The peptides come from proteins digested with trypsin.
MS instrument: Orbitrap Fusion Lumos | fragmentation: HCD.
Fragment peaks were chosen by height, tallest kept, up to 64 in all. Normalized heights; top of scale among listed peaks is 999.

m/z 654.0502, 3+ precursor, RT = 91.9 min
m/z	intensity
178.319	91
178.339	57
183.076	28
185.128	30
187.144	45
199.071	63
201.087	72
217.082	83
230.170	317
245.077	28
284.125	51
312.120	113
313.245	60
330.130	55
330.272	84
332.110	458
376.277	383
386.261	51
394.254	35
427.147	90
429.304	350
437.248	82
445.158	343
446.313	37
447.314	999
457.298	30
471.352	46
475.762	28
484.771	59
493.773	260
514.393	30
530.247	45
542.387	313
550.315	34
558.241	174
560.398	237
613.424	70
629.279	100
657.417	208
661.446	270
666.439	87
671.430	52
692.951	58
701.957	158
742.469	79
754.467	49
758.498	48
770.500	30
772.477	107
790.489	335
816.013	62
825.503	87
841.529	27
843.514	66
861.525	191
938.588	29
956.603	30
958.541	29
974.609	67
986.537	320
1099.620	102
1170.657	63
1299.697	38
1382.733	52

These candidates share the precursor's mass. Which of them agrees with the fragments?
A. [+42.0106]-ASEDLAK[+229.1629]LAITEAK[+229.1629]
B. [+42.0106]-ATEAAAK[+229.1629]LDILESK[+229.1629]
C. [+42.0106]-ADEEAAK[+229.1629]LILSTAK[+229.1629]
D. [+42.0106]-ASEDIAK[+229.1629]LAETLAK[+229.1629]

D

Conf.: very strong, 99%
Peak annotations: 376.277 [y(1) +K[+229.1629]] | 447.314 [y(2) +A] | 560.398 [y(3) +L] | 661.446 [y(4) +T] | 790.489 [y(5) +E] | 861.525 [y(6) +A] | 974.609 [y(7) +L] | 666.439 [y(8)++ +K[+229.1629]] | 701.957 [y(9)++ +A] | 758.498 [y(10)++ +I] | 816.013 [y(11)++ +D] | 201.087 [b(2) +[+42.0106]-AS] | 330.130 [b(3) +E] | 445.158 [b(4) +D] | 558.241 [b(5) +I] | 629.279 [b(6) +A] | 986.537 [b(7) +K[+229.1629]] | 493.773 [b(7)++] | 1099.620 [b(8) +L] | 550.315 [b(8)++] | 1170.657 [b(9) +A] | 1299.697 [b(10) +E] | 429.304 [y(2)-H2O] | 542.387 [y(3)-H2O] | 772.477 [y(5)-H2O] | 843.514 [y(6)-H2O] | 956.603 [y(7)-H2O] | 692.951 [y(9)-H2O++] | 183.076 [b(2)-H2O] | 312.120 [b(3)-H2O] | 427.147 [b(4)-H2O] | 484.771 [b(7)-H2O++] | 1382.733 [b(11)-H2O] | 530.247 [a(5)] | 958.541 [a(7)] | 185.128 [internal IA] | 199.071 [internal SE-H2O] | 217.082 [internal SE] | 245.077 [internal ED] | 332.110 [internal SED] | 471.352 [internal K[+229.1629]L] | 613.424 [internal AK[+229.1629]LA] | 657.417 [internal DIAK[+229.1629]] | 671.430 [internal K[+229.1629]LAE] | 230.170 [whole tag]